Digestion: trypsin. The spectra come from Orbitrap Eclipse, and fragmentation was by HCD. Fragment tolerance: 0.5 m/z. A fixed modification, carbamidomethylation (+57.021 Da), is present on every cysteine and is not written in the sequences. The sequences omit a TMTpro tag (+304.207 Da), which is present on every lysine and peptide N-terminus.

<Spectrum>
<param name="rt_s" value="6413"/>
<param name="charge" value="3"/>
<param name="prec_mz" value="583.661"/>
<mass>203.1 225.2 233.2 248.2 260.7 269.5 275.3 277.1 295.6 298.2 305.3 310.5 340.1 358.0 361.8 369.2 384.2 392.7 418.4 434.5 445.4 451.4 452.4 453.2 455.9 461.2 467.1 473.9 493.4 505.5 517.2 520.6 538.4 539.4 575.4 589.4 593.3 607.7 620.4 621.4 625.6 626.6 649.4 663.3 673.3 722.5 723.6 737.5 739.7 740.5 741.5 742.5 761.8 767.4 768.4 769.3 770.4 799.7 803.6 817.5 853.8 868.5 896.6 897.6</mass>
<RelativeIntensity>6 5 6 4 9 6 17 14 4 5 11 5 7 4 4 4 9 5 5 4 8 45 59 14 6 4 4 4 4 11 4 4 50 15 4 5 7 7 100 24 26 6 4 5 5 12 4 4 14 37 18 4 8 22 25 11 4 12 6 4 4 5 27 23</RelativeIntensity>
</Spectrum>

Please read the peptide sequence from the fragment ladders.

Precursor at m/z 583.661 and 3+, hence neutral mass 1747.961 Da.

y-ion ladder, read starting at the C-terminus, from H2O plus a proton (19.018):
y1 451.4: +432.4 = K(+304.21)
y2 538.4: +87.0 = S
y3 625.6: +87.2 = S
y4 740.5: +114.9 = D
Last y ion to whole peptide (MH+): 1008.5 = a stretch that the mass alone does not identify

b series, read from the N-terminus, beginning at a proton (1.007):
b1 452.4: +451.4 = F with the terminal +304.21
b3 620.4: +168.0 = a mass that would fit A + P
b4 767.4: +147.0 = F
b5 896.6: +129.2 = E

Between the cleavages of b 896.6 and y 740.5, by the precursor mass: 112.9 = L/I

Result: F[168.0]FELDSSK, incomplete where a mass is shown. Leu and Ile weigh the same, so both are written L.

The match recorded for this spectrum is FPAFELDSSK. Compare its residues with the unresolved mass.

PA accounts for the 168.0 gap (calc. 168.090).
Peptide mass: 1747.964 Da (calculated).

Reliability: 0.99
Peak annotations:
275.3: b2++
451.4: y1
452.4: b1
453.2: b1 iso1
505.5: b6++
538.4: y2
539.4: y2 iso1
620.4: b3
621.4: b3 iso1
625.6: y3
626.6: y3 iso1
722.5: y4-H2O
723.6: y4-H2O iso1
740.5: y4
741.5: y4 iso1
767.4: b4
896.6: b5